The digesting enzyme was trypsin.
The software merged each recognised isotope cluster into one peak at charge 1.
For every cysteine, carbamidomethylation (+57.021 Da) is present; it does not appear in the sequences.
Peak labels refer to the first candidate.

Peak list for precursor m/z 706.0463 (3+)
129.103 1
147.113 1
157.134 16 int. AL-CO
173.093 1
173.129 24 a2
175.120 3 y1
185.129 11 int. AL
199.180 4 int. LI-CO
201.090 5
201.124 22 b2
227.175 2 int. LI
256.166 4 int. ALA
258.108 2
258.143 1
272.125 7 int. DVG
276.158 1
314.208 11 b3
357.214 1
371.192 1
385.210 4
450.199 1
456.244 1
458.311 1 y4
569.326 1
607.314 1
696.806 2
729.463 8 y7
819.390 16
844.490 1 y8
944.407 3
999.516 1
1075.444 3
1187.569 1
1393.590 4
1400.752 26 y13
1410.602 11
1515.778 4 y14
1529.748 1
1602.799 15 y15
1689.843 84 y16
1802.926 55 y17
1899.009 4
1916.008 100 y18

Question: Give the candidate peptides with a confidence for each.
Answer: TVLISSDVGRDEDSALALVR
Confidence: 99%

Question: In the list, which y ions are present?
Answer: y1, y4, y7, y8, y13, y14, y15, y16, y17 and y18.

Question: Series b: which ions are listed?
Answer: b2 and b3.

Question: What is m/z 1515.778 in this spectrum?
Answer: m/z 1515.778, ion y14, the last 14 residues (DVGRDEDSALALVR), charge 1+.

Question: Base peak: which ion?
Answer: For m/z 1916.008, the assignment is y18: the last 18 residues (LISSDVGRDEDSALALVR), charge 1+.